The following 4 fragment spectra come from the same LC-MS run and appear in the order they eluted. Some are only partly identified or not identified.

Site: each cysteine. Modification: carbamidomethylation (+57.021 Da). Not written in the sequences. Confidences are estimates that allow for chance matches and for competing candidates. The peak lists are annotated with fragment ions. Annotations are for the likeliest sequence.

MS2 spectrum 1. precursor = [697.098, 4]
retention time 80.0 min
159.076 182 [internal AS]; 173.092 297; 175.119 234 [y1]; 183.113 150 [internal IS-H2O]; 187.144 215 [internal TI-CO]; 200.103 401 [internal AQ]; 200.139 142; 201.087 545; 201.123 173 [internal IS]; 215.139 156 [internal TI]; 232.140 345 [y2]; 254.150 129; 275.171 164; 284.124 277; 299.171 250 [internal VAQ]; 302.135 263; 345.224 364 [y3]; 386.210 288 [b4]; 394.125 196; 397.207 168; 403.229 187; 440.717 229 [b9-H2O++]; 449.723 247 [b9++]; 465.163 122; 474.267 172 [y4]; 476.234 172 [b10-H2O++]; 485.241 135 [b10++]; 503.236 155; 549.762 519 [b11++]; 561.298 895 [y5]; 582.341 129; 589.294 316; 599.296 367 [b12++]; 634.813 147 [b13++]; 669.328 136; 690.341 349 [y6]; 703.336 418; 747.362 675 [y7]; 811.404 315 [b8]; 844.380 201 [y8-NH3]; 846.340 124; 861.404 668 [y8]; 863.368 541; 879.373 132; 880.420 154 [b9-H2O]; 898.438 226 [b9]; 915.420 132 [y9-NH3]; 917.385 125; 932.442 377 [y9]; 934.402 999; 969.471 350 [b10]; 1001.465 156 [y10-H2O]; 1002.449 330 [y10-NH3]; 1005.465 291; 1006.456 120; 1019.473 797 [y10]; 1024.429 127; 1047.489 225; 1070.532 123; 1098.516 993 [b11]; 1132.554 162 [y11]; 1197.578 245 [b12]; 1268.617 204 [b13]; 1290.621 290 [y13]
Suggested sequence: AASRPVNDSAEVAQVGTISANGESEIGR [99%]
Mods: none
Monoisotopic mass: 2784.3638 Da
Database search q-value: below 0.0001
Species: Ruegeria pomeroyi
Precursor neutral mass: 2784.363 Da
Residues whose order the peaks leave open: A1-R4, P5-D8, Q14-V15, G16-T17
Looks chimeric with: AETIAYDDYIACNGEQGAK, charge 3, m/z 696.98; its peaks: 201.087 (b2), 275.171 (y3), 302.135 (b3), 403.229 (y4), 589.294 (y6), 703.336 (y7), 863.368 (y8), 879.373 (b8), 934.402 (y9), 1047.489 (y10)

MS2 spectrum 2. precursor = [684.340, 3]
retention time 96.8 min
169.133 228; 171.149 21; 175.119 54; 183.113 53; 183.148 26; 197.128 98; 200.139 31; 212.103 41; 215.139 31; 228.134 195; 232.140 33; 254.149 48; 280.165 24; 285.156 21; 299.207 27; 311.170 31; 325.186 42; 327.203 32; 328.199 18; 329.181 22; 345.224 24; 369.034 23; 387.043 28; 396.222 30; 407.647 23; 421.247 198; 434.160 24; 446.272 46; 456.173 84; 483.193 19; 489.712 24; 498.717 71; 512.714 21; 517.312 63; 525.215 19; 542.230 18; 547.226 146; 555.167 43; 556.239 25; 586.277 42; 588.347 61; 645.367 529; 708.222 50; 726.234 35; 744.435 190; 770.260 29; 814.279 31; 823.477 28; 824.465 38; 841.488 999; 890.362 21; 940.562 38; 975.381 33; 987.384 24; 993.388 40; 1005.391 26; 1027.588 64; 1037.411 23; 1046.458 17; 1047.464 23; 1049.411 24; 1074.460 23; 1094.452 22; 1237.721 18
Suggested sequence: not identified
Precursor neutral mass: 2049.998 Da

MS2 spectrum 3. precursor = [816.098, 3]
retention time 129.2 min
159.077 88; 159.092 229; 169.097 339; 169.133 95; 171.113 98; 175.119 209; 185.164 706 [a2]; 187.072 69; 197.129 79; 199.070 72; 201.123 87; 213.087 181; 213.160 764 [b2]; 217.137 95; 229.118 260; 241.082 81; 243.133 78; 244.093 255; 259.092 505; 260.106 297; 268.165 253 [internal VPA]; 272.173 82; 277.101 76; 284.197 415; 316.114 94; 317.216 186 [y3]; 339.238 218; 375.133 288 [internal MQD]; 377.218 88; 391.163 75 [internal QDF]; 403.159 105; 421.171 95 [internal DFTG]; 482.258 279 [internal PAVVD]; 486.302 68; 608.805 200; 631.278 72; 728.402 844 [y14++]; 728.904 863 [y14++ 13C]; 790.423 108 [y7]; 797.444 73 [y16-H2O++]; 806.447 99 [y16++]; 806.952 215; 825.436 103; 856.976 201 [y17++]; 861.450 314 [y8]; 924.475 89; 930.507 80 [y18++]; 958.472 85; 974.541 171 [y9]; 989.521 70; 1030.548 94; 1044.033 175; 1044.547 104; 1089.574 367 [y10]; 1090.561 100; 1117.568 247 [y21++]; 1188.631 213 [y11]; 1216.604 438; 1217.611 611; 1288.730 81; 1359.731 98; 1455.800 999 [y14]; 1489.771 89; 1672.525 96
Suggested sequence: VLMQDFTGVPAVVDLAAMRDGIK [99%]
Mods: none
Monoisotopic mass: 2445.2760 Da
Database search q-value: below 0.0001
Species: Ruegeria pomeroyi
Precursor neutral mass: 2445.272 Da
Residues whose order the peaks leave open: V1-L2, M3-D5, G8-V9, P10-V12, A17-D20, G21-K23

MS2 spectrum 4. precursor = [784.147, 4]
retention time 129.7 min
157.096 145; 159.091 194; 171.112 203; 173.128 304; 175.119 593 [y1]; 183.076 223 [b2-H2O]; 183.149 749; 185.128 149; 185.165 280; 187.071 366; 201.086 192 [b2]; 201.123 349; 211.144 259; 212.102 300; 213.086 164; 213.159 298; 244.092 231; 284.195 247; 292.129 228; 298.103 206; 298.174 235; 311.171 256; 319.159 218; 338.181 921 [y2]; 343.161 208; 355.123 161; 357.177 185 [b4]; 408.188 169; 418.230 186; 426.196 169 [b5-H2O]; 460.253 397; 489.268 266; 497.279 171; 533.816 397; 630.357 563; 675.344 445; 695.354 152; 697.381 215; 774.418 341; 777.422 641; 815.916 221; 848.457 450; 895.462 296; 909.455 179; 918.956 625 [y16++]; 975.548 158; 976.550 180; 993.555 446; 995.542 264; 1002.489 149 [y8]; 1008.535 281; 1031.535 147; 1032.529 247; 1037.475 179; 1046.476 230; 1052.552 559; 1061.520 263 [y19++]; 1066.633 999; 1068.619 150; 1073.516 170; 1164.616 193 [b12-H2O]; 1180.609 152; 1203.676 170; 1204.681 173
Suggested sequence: EAGVSLVNEIGLDPGIDHLMAHELVADYR [90%]
Mods: none
Monoisotopic mass: 3132.5550 Da
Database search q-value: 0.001
Species: Ruegeria pomeroyi
Precursor neutral mass: 3132.559 Da
Residues whose order the peaks leave open: E1-A2, G3-V4, S5-I10, G11-D13, P14-A21, H22-D27
Looks chimeric with: GVPISPFDGHGQPYHIAGSDASGIVWAVGDK, charge 4, m/z 784.39; its peaks: 157.096 (b2), 319.159 (y3), 418.230 (y4), 489.268 (y5), 675.344 (y6)

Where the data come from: The study's record names Alteromonas macleodii and Ruegeria pomeroyi DSS-3. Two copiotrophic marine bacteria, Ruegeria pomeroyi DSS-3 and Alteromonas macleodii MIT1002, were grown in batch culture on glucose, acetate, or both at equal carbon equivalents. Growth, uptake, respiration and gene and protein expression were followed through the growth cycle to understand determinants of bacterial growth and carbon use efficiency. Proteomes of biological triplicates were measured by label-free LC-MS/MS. Digestion: trypsin. Data acquired on Orbitrap Fusion.